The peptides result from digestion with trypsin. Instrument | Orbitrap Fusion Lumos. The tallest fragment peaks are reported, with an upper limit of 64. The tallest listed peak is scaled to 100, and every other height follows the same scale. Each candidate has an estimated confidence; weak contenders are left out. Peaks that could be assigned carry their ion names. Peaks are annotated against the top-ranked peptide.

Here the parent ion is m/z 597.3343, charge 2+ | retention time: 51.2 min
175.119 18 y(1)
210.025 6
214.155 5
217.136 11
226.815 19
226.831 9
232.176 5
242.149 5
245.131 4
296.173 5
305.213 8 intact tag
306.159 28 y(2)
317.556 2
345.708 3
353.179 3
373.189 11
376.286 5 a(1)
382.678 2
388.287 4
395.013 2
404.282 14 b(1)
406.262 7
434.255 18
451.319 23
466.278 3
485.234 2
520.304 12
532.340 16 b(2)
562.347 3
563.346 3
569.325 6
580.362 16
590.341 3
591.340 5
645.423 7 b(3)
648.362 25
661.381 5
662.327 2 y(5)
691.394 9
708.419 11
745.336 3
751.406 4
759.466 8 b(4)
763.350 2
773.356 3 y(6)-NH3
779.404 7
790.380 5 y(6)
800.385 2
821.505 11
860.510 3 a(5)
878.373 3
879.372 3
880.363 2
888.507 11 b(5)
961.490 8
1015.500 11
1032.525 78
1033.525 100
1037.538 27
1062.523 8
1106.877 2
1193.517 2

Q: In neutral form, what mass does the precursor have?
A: Result 1192.654 Da; calc: (m/z − 1.00728) × 2.

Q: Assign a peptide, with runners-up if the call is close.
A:
1. [+304.2071]-VQLNEMR - very strong

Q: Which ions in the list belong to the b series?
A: b1, b2, b3, b4 and b5.